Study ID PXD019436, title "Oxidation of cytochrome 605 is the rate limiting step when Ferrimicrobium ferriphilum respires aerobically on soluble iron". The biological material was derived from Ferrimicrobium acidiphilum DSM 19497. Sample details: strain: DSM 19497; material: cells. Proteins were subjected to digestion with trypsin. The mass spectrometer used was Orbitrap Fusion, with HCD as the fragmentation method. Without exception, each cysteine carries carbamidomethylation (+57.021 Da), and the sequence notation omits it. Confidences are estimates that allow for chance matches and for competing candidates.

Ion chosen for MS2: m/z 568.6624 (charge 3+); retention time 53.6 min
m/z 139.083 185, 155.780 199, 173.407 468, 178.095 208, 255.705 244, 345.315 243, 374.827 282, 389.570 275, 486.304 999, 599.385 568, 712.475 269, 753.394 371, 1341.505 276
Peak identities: 486.304: y(4), 599.385: y(5), 712.475: y(6)
Best match: EFFSSPLLALLTLPR, 60%; or something unlisted, 40%
Measured neutral mass: 1702.965 Da